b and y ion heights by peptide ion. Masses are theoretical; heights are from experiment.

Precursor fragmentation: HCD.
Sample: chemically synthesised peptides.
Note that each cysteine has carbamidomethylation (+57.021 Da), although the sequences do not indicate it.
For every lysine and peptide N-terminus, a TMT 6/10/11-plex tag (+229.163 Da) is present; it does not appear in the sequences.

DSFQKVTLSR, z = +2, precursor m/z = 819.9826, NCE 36
175.119:47.0 (y1); 262.151:13.0 (y2); 345.197:49.0 (b1); 375.235:9.0 (y3); 432.229:12.0 (b2); 476.283:13.0 (y4); 532.811:10.0 (b5^2+); 575.351:13.0 (y5); 579.298:7.0 (b3); 582.345:8.0 (b6^2+);
632.869:24.0 (b7^2+); 647.888:100.0 (y9^2+); 689.411:16.0 (b8^2+); 707.356:8.0 (b4); 732.927:20.0 (b9^2+); 932.609:8.0 (y6); 1060.668:6.0 (y7); 1064.614:8.0 (b5); 1163.682:8.0 (b6); 1207.736:10.0 (y8);
1264.730:6.0 (b7); 1294.768:30.0 (y9); 1464.846:25.0 (b9)

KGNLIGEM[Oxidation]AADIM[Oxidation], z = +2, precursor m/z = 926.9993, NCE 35
166.053:37.5 (y1); 279.137:21.4 (y2); 394.164:3.6 (y3); 465.201:3.6 (y4); 521.345:12.5 (b6^2+); 585.866:66.1 (b7^2+); 587.428:10.7 (b1); 644.450:3.6 (b2); 659.384:41.1 (b8^2+); 694.902:30.3 (b9^2+);
730.421:19.6 (b10^2+); 758.492:14.3 (b3); 787.934:100.0 (b11^2+); 871.577:26.8 (b4); 984.661:28.6 (b5); 1041.682:8.9 (b6); 1170.725:23.2 (b7); 1317.760:3.6 (b8); 1388.797:3.6 (b9); 1459.834:1.8 (b10);
1574.861:3.6 (b11)

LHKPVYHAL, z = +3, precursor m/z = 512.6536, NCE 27
132.102:4.8 (y1); 203.139:14.3 (y2); 340.198:14.3 (y3); 343.254:2.4 (b1); 419.289:19.1 (b3^2+); 503.261:4.8 (y4); 517.350:33.3 (b5^2+); 597.353:3.6 (y8^2+); 598.881:100.0 (b6^2+); 667.411:26.2 (b7^2+);
699.382:6.0 (y6)

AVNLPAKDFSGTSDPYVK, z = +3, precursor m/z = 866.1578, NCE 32
301.207:14.0 (b1); 368.234:1.0 (y4^2+); 376.276:24.0 (y1); 400.276:11.0 (b2); 475.344:9.0 (y2); 514.319:16.0 (b3); 576.879:7.0 (b7^2+); 627.403:21.0 (b4); 634.392:37.0 (b8^2+); 638.407:3.0 (y3);
707.927:8.0 (b9^2+); 735.460:100.0 (y4); 751.443:8.0 (b10^2+); 779.953:5.0 (b11^2+); 795.493:2.0 (b6); 830.477:6.0 (b12^2+); 850.487:4.0 (y5); 873.993:4.0 (b13^2+); 901.490:1.0 (y12^2+); 931.507:100.0 (b14^2+);
937.519:5.0 (y6); 980.033:1.0 (b15^2+); 985.535:24.0 (y14^2+); 1038.567:3.0 (y7); 1042.077:3.0 (y15^2+); 1061.565:6.0 (b16^2+); 1095.588:5.0 (y8); 1099.099:8.0 (y16^2+); 1111.099:6.0 (b17^2+); 1148.633:6.0 (y17^2+);
1182.620:4.0 (y9); 1267.777:1.0 (b8); 1329.689:8.0 (y10); 1444.716:3.0 (y11)

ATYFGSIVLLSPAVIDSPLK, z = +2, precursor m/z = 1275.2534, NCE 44
301.207:42.0 (b1); 376.276:65.0 (y1); 402.255:68.0 (b2); 489.360:10.0 (y2); 565.318:56.0 (b3); 586.413:49.0 (y3); 673.445:62.0 (y4); 712.387:44.0 (b4); 769.408:37.0 (b5); 788.472:15.0 (y5);
856.440:100.0 (b6); 901.556:10.0 (y6); 969.524:56.0 (b7); 1068.593:53.0 (b8); 1168.714:6.0 (y9); 1181.677:24.0 (b9); 1381.793:4.0 (b11)

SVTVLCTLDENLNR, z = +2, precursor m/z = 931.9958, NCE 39
175.119:61.0 (y1); 289.162:11.0 (y2); 317.202:83.0 (b1); 402.246:11.0 (y3); 416.271:50.0 (b2); 516.289:38.0 (y4); 517.318:82.0 (b3); 616.387:70.0 (b4); 645.331:100.0 (y5); 673.840:5.0 (y11^2+);
729.471:47.0 (b5); 760.358:12.0 (y6); 873.442:8.0 (y7); 889.501:16.0 (b6); 974.490:12.0 (y8); 990.549:9.0 (b7); 1134.521:15.0 (y9); 1218.660:18.0 (b9); 1247.605:21.0 (y10); 1346.673:13.0 (y11);
1447.721:8.0 (y12); 1546.789:4.0 (y13); 1688.873:5.0 (b13)

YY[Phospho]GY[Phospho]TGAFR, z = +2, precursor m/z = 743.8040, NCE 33
175.119:100.0 (y1); 322.187:41.0 (y2); 393.234:59.0 (b1); 450.246:24.0 (y4); 551.294:15.0 (y5); 636.263:16.0 (b2); 693.285:9.0 (b3); 851.345:15.0 (y7); 936.314:16.0 (b4); 1037.362:5.0 (b5);
1094.374:30.0 (y8); 1165.421:36.0 (b7); 1312.489:24.0 (b8)